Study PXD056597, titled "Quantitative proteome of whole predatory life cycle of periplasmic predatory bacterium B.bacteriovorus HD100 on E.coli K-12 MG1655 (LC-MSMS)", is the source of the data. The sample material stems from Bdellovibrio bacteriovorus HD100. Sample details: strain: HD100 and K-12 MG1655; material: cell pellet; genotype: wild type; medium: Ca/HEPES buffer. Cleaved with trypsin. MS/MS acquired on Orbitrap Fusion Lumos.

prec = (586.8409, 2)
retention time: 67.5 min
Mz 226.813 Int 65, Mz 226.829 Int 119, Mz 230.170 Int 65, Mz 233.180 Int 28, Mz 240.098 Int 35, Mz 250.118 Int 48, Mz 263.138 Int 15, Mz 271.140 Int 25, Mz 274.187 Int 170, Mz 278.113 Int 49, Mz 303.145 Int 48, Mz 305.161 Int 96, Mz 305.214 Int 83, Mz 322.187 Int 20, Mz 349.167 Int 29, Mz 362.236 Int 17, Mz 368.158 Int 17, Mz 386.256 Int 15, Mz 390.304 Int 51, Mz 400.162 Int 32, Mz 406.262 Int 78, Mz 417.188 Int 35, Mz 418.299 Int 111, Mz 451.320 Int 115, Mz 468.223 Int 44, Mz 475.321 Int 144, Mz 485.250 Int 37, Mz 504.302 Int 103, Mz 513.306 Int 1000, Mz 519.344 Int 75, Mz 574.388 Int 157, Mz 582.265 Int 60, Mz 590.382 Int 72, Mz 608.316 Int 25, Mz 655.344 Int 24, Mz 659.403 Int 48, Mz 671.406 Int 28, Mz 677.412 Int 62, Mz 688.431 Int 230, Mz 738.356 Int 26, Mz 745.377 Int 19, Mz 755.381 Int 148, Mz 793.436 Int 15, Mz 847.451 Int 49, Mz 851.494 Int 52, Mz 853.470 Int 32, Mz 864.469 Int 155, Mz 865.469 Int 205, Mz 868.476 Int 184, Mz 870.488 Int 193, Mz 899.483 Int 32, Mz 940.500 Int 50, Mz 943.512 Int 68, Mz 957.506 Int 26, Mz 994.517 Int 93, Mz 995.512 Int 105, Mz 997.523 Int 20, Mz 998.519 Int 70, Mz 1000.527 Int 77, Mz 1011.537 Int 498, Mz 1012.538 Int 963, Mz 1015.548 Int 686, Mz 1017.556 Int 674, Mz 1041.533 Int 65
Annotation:
y2 322.187
y3 485.250
y6 755.381
b1 418.299
b2 475.321
b3 574.388
b4 688.431
b5 851.494
b6 2+ 504.302
y2-NH3 305.161
y3-NH3 468.223
y4-NH3 582.265
y6-NH3 738.356
b4-NH3 671.406
a1 390.304
intact tag 305.214
Sequence: (+304.21)-IGVNYRF (confidence 0.90); (+304.21)-LGVNYRF (confidence 0.05)
Mods: a TMTpro tag on the N-terminus | Calculated mass: 1171.6674 Da | Mass error: -0.2 ppm | Share of listed intensity explained: 17% | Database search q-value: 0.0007 | Observed mass: 1171.667 Da | Order not fixed by the main ion series: none